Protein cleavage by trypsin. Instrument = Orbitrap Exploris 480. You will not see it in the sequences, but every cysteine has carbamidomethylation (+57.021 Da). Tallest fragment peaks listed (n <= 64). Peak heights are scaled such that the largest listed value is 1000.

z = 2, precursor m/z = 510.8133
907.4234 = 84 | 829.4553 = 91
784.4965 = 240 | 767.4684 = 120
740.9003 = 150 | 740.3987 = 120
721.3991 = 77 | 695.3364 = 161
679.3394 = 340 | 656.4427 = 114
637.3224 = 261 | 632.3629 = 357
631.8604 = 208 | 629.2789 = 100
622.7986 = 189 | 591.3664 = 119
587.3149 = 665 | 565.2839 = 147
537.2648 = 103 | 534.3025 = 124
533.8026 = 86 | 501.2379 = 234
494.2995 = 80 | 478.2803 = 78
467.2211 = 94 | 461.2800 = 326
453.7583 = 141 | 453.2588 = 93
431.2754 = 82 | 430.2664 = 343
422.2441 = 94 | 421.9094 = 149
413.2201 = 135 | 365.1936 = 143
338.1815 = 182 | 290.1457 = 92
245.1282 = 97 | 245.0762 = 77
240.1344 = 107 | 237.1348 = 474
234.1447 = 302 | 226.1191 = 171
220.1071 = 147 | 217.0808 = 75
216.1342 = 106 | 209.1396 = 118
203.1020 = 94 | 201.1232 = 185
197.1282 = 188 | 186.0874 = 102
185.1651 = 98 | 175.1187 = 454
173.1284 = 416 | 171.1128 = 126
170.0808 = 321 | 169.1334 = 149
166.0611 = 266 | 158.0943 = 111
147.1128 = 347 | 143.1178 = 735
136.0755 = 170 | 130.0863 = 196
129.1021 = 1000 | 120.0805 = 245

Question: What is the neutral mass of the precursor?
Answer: Take the m/z, subtract 1.00728, multiply what remains by 2, and you get 1019.612 Da.

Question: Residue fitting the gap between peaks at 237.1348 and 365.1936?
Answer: The difference is 128.0588, which corresponds to glutamine (Q), residue mass 128.0586.

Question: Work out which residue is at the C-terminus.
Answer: K, that is, lysine.

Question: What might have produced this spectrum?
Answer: VHQLLPVSK (prob. 0.99)

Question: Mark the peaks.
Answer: y1 147.11 | y2 234.14 | y4 430.27 | y7 784.50 | y8++ 461.28 | b2 237.13 | b3 365.19 | b4 478.28 | b5 591.37 | y1-H2O 129.10 | y1-NH3 130.09 | y2-H2O 216.13 | y7-NH3 767.47 | a2 209.14

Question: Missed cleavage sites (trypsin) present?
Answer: No.

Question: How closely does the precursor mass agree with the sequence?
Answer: The expected m/z is 510.8137, making the error -0.7 ppm.